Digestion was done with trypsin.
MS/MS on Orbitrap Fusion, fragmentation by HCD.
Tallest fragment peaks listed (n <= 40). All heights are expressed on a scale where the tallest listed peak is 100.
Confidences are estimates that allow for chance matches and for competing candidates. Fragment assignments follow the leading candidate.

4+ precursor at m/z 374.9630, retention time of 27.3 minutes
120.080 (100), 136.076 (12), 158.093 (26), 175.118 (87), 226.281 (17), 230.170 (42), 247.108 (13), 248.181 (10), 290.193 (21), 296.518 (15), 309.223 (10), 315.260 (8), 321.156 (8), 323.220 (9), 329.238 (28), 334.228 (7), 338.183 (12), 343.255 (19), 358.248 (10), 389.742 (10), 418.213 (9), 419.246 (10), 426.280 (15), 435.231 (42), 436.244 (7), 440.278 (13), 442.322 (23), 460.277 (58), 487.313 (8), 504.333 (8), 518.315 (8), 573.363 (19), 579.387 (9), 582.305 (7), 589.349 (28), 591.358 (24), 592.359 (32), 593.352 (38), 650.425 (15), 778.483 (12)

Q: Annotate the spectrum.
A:
y1 +R	175.118
y2 +Y	338.183
y3 +P	435.231
y4 +F	582.305
b1 +[TMT6plex]-L	343.255
b2 +V	442.322
b3 +H	579.387
b3^2	290.193
b4 +A	650.425
b5 +Q	778.483
b5^2	389.742
y1-NH3	158.093
y2-NH3	321.156
y3-NH3	418.213
a1	315.260
immonium F	120.080
immonium Y	136.076
tag ion	230.170

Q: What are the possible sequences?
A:
1. [TMT6plex]-LVHAQHFPYR | very high, 99%